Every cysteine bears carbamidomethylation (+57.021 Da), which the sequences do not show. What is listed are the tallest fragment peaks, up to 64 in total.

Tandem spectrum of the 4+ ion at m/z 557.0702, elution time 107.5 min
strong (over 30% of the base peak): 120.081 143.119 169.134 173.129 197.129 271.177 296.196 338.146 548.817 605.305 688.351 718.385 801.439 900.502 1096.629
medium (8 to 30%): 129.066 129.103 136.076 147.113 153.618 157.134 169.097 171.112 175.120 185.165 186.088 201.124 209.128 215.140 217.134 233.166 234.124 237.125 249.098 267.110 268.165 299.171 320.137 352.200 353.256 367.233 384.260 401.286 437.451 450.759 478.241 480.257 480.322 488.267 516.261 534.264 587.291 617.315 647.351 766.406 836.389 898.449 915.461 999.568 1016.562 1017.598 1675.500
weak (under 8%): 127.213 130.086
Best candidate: EHAPVAILGAGIPVVIAHSFAR, probability 0.99
Calculated mass: 2224.2481 Da
Mass error: +1.6 ppm
Explained intensity: 74%
Bond coverage: 14 of 21
Neutral mass: 2224.252 Da
Residues whose order the peaks leave open: E1-H2, P4-V5, L8-G11, S19-A21
Fragment annotation:
| m/z | ion |
|---|---|
| 1096.629 | y10+ |
| 120.081 | imm(F) |
| 169.134 | int(PV-CO) |
| 197.129 | int(PV) |
| 605.305 | b6+ |
| 338.146 | b3+ |
| 143.119 | int(VA-CO) |
| 688.351 | y6+ |
| 718.385 | b7+ |
| 900.502 | y8+ |
| 548.817 | y10++ |
| 296.196 | int(PVV) |
| 801.439 | y7+ |
| 268.165 | int(APV) |
| 267.110 | b2+ |
| 617.315 | y5+ |
| 171.112 | int(VA) |
| 175.120 | y1+ |
| 299.171 | int(LGAG) |
| 480.257 | y4+ |
| 186.088 | int(GAG) |
| 450.759 | y8++ |
| 999.568 | y9+ |
| 516.261 | b5-H2O+ |
| 587.291 | b6-H2O+ |
| 249.098 | b2-H2O+ |
| 534.264 | b5+ |
| 1016.562 | b11+ |
| 169.097 | int(AP) |
| 129.066 | int(GA) |
| 480.322 | int(PVVIA) |
| 367.233 | int(GIPV) |
| 320.137 | b3-H2O+ |

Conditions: Proteolysis: trypsin. Spectra were recorded on Q Exactive using HCD fragmentation.